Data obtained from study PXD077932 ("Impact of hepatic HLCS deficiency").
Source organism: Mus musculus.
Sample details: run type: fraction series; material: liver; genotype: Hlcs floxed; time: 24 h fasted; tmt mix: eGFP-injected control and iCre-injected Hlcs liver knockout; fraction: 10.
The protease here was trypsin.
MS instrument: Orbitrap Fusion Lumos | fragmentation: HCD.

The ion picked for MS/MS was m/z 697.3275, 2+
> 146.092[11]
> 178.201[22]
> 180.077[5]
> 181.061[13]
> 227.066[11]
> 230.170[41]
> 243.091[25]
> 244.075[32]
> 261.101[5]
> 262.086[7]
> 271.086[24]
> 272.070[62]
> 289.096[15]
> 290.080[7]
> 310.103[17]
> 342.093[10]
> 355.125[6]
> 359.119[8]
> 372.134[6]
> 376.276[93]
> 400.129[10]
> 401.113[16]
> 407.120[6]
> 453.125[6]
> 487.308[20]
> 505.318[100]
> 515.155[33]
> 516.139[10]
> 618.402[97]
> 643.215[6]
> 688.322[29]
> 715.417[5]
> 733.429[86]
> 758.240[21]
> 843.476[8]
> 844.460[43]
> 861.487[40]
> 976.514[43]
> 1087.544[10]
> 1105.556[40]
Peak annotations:
mz,ion
376.28,y1
505.32,y2
618.40,y3
733.43,y4
861.49,y5
976.51,y6
1105.56,y7
289.10,b2
487.31,y2-18
715.42,y4-18
843.48,y5-18
844.46,y5-17
1087.54,y7-18
271.09,b2-18
272.07,b2-17
400.13,b3-18
401.11,b3-17
515.16,b4-18
516.14,b4-17
643.22,b5-18
758.24,b6-18
261.10,a2
688.32,parent-18^2
262.09,C[Carbamidomethyl]E-28 internal
290.08,C[Carbamidomethyl]E internal
359.12,DQD internal
230.17,cleaved tag
ID: QC[Carbamidomethyl]EDQDLEK[TMT6plex]
Match confidence: confident, 99%
PTMs: carbamidomethylation on C2 and a TMT 6/10/11-plex tag on K9 | Formula: C53[13C]4H93N14[15N]O23S | Calculated monoisotopic mass: 1392.6394 Da | Bond coverage: 7 of 8 | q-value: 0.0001 | Source protein: Complement component C7 (C7, D3YXF5) | Location: 544-552 | Species: Mus musculus